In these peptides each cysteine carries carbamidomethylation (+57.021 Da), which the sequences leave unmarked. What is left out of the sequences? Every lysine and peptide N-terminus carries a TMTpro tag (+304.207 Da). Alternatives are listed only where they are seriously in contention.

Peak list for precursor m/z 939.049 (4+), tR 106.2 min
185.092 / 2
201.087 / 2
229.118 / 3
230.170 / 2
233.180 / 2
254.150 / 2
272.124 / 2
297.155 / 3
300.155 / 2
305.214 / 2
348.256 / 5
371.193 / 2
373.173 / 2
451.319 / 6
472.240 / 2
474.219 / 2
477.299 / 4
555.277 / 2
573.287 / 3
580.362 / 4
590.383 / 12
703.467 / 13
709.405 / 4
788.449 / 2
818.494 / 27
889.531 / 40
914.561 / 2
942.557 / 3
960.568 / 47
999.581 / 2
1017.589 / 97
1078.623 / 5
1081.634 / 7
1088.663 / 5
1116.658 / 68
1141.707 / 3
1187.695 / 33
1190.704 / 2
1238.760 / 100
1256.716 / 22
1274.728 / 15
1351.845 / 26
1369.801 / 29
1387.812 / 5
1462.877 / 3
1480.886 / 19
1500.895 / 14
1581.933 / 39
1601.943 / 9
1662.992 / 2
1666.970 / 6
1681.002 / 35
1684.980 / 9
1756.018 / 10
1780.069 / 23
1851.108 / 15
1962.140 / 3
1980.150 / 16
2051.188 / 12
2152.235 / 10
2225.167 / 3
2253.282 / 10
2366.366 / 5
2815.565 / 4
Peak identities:
451.319 y_1
580.362 y_2
709.405 y_3
1141.707 y_4
1238.760 y_5
1351.845 y_6
1480.886 y_7
1581.933 y_8
1681.002 y_9
1780.069 y_10
1851.108 y_11
1980.150 y_12
2051.188 y_13
2152.235 y_14
2253.282 y_15
2366.366 y_16
477.299 b_2
590.383 b_3
703.467 b_4
818.494 b_5
889.531 b_6
960.568 b_7
1017.589 b_8
1116.658 b_9
1187.695 b_10
1274.728 b_11
1387.812 b_12
1500.895 b_13
1601.943 b_14
1462.877 y_7-H2O
1662.992 y_9-H2O
1962.140 y_12-H2O
942.557 b_7-H2O
999.581 b_8-H2O
1256.716 b_11-H2O
1369.801 b_12-H2O
1684.980 b_15-H2O
1756.018 b_16-H2O
1088.663 a_9
201.087 internal-AE
229.118 internal-LD
272.124 internal-AEA
300.155 internal-LDA
371.193 internal-LDAA
373.173 internal-TAEA
788.449 internal-PKEE
305.214 intact tag
Top hit: TALLDAAGVASLLTTAEAVVTEIPKEEK (confidence 99%)
Modified residues: only the fixed ones; Elemental formula: C149[13C]21H289N33[15N]6O53; Calculated monoisotopic mass: 3752.1645 Da; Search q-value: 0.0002; Neutral mass: 3752.167 Da

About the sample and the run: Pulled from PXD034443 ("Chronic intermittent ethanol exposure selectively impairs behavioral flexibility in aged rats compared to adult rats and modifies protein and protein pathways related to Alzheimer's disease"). The biological material was derived from Rattus norvegicus. Sample conditions: material: hippocampus; time: aged (70 weeks old at start); tmt mix: ethanol gavage and water gavage rats; fraction: 12. Digest: trypsin. Source instrument: Q Exactive HF.